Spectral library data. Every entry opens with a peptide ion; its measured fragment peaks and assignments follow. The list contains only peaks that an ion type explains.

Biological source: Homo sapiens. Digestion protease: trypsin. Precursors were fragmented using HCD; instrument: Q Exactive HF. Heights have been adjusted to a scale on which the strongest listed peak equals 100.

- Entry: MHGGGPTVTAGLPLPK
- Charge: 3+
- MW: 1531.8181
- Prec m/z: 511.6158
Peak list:
	129.103|25 "y1-H2O"
	130.087|9 "y1-NH3"
	143.118|4 "internal-GL-CO"
	145.097|16 "internal-TA-CO"
	147.113|17 "y1"
	171.113|4 "internal-GL"
	173.092|10 "internal-TA"
	173.129|7 "internal-TV-CO"
	183.113|6 "internal-TV-H2O"
	183.149|17 "internal-LP-CO"
	195.089|4 "internal-HG"
	201.124|5 "internal-TV"
	211.144|10 "internal-LP"
	226.155|21 "y2-H2O"
	230.114|10 "internal-TAG"
	241.112|5 "a2"
	244.166|100 "y2"
	268.166|14 "internal-GLP"
	269.107|39 "b2"
	309.130|6 "internal-HGGG"
	326.128|8 "b3"
	339.204|6 "internal-AGLP"
	383.150|5 "b4"
	412.176|5 "a5"
	440.172|27 "b5"
	454.303|37 "y4"
	610.277|4 "a7"
	620.261|35 "b7-H2O"
	624.408|24 "y6"
	638.272|20 "b7"
	695.445|15 "y7"
	719.326|5 "b8-H2O"
	737.340|7 "b8"
	796.495|10 "y8"
	820.375|5 "b9-H2O"
Certainty: confident

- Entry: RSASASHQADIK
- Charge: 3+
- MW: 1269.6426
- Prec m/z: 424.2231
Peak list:
	129.103|100 "y1-H2O"
	130.087|78 "y1-NH3"
	147.113|98 "y1"
	242.186|9 "y2-H2O"
	260.197|56 "y2"
	315.129|13 "internal-QAD"
	340.167|14 "b7-H2O++"
	349.172|25 "b7++"
	384.201|5 "b4-H2O"
	402.210|12 "b4"
	413.202|35 "b8++"
	445.253|25 "a5"
	448.720|10 "b9++"
	452.189|14 "internal-HQAD"
	473.247|25 "b5"
	497.723|19 "b10-NH3++"
	506.235|27 "b10++"
	532.285|46 "a6"
	542.269|37 "b6-H2O"
	560.280|97 "b6"
	669.343|32 "a7"
	697.339|51 "b7"
Certainty: confident

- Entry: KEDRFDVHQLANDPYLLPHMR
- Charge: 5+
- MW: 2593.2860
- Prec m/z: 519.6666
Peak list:
	120.081|17 "F immonium"
	136.076|54 "Y immonium"
	158.092|6 "y1-NH3"
	175.119|30 "y1"
	222.113|6 "y3++"
	233.129|17 "internal-PY-CO"
	235.119|25 "internal-PH"
	249.160|14 "internal-YL-CO"
	261.123|12 "internal-PY"
	270.639|15 "y4++"
	277.154|9 "internal-YL"
	306.160|11 "y2"
	343.166|5 "b8+++"
	374.208|7 "internal-PYL"
	426.193|7 "y3-NH3"
	443.218|16 "y3"
	505.739|8 "b8-NH3++"
	514.250|22 "b8++"
	523.249|12 "y4-NH3"
	540.271|100 "y4"
	569.769|12 "b9-NH3++"
	578.281|22 "b9++"
	634.821|8 "b10++"
	653.355|22 "y5"
	670.345|6 "b11++"
	727.363|6 "b12++"
	766.440|18 "y6"
	774.341|8 "b6-NH3"
	776.363|15 "b13-NH3++"
	784.877|24 "b13++"
	791.367|13 "b6"
	873.412|6 "b7-NH3"
	890.436|7 "b7"
	929.505|6 "y7"
	1026.558|4 "y8"
Certainty: confident

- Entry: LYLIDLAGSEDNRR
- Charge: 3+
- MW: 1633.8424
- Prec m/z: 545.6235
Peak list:
	136.076|100 "Y immonium"
	157.134|7 "internal-LA-CO"
	175.120|44 "y1"
	185.129|6 "internal-LA"
	199.181|22 "internal-LI-CO"
	201.124|24 "internal-ID-CO"
	223.136|9 "y3++"
	227.176|12 "internal-LI"
	229.119|16 "internal-ID"
	249.161|88 "a2"
	277.156|43 "b2"
	300.158|6 "internal-DLA"
	329.184|7 "internal-LAGS"
	342.204|23 "internal-LID"
	417.199|9 "y7++"
	428.238|7 "y3-NH3"
	445.266|14 "y3"
	452.716|13 "y8++"
	509.259|75 "y9++"
	560.290|5 "y4"
	566.772|36 "y10++"
	623.314|38 "y11++"
	671.348|5 "y12-NH3++"
	679.857|74 "y12++"
	815.381|6 "y7-H2O"
	816.360|22 "y7-NH3"
	887.404|15 "y8-NH3"
	1115.515|9 "y10-NH3"
Certainty: confident

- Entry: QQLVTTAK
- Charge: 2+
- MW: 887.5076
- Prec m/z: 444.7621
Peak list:
	129.102|100 "y1-H2O"
	130.086|53 "y1-NH3"
	147.113|64 "y1"
	185.165|53 "internal-LV-CO"
	200.140|13 "y2-H2O"
	201.124|11 "y2-NH3"
	213.160|22 "internal-LV"
	218.150|54 "y2"
	239.114|54 "b2-H2O"
	240.098|54 "b2-NH3"
	301.187|6 "y3-H2O"
	319.198|36 "y3"
	352.198|36 "b3-H2O"
	353.180|19 "b3-NH3"
	402.237|7 "y4-H2O"
	420.246|72 "y4"
	435.757|11 "parent-H2O++"
	451.267|26 "b4-H2O"
	519.315|32 "y5"
	632.398|22 "y6"
Certainty: confident